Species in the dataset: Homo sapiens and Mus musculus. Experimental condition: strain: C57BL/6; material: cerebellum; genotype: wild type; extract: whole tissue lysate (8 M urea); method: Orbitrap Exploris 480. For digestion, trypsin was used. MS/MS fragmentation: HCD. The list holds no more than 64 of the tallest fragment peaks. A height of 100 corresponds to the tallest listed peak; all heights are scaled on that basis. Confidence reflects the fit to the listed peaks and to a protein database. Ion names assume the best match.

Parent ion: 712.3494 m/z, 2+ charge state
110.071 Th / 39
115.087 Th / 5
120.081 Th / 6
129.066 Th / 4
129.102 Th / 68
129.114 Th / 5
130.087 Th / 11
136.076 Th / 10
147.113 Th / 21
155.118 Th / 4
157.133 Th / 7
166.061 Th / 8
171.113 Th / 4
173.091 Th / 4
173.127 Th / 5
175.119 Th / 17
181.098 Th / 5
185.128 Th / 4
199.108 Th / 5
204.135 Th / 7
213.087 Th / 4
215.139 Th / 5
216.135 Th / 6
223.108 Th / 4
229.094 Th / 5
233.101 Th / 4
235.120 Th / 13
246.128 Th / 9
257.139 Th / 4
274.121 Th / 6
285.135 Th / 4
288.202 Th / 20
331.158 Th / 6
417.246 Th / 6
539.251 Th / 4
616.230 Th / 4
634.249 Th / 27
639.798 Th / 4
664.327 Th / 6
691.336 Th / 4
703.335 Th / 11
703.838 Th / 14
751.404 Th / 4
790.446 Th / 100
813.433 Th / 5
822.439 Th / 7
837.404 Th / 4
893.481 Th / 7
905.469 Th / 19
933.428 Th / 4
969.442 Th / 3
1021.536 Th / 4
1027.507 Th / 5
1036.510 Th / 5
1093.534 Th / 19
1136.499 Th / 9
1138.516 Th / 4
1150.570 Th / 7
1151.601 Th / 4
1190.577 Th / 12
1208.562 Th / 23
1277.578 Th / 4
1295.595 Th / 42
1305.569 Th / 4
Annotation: y1 = 175.119, y2 = 288.202, y3 = 417.246, y6 = 790.446, y7 = 905.469, y8 = 1036.510, y9 = 1093.534, y10 = 1208.562, y11 = 1295.595, b2 = 216.135, b3 = 331.158, b6 = 634.249, b10 = 1136.499, y11-H2O = 1277.578, b2-NH3 = 199.108, precursor-H2O^2 = 703.335, precursor-NH3^2 = 703.838, internal-DP = 213.087, imm(R) = 129.114, imm(Y) = 136.076
Top candidate: KSDGMDPYIELR (99%)
Bonds covered: 9 of 11; Protein match: Chemokine subfamily B Cys-X-Cys (Ppbp, Q9EQI5); Position in protein: 40-51; Organism: Mus musculus; Specificity: one end was not made by the enzyme